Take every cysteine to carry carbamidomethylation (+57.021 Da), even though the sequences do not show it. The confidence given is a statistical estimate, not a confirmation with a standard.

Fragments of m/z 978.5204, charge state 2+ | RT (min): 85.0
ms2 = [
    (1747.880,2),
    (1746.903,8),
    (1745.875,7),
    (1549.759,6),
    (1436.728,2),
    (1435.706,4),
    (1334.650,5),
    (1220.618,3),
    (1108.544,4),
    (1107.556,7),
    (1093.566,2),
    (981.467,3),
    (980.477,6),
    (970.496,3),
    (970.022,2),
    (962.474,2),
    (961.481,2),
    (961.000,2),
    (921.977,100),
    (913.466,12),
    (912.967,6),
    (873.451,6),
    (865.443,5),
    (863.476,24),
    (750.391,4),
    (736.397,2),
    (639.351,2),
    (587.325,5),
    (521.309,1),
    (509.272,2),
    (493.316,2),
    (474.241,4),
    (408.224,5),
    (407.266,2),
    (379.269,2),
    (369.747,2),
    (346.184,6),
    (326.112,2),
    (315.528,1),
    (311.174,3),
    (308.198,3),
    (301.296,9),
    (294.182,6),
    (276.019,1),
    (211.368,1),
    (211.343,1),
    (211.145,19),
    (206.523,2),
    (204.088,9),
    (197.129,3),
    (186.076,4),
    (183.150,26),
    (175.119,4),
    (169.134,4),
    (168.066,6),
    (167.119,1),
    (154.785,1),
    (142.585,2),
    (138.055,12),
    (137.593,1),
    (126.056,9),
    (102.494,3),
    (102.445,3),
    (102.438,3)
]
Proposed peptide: IPPVNTNLEN[Deamidated]LYLQGNR
Confidence in the match: confident
Modified residues: deamidation on N10
Calculated monoisotopic mass: 1955.0112 Da
Precursor error: +7.7 ppm
Share of listed intensity explained: 72%
Bonds covered: 14 of 16
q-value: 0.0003
Protein match: Fibromodulin (FMOD, Q06828)
Location: 308-324
Species: Homo sapiens
Precursor neutral mass: 1955.026 Da
Peaks accounted for: 169.134 -> internal-PV-CO | 175.119 -> y1 | 183.150 -> a2 | 197.129 -> internal-PV | 211.145 -> b2 | 294.182 -> internal-PPV | 308.198 -> b3 | 311.174 -> internal-PVN | 346.184 -> y3 | 379.269 -> a4 | 407.266 -> b4 | 408.224 -> internal-PPVN | 474.241 -> y4 | 493.316 -> a5 | 509.272 -> internal-PPVNT | 521.309 -> b5 | 587.325 -> y5 | 639.351 -> internal-PVNTNL | 736.397 -> b7 | 750.391 -> y6 | 863.476 -> y7 | 873.451 -> y15++ | 912.967 -> y16-H2O++ | 913.466 -> y16-NH3++ | 921.977 -> y16++ | 961.481 -> b9-NH3 | 1093.566 -> b10 | 1107.556 -> y9 | 1220.618 -> y10 | 1334.650 -> y11 | 1435.706 -> y12 | 1549.759 -> y13 | 1745.875 -> y15

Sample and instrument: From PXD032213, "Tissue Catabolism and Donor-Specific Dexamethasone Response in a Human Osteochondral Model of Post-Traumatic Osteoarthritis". The sample is from Homo sapiens. Recorded for this sample: material: articular cartilage; clinical group: normal (Collins grade 0-1); treatment: no treatment; time: 21 days culture; medium: low-glucose phenol red-free DMEM. Enzyme used for proteolysis: trypsin. These are HCD spectra acquired on Q Exactive HF-X.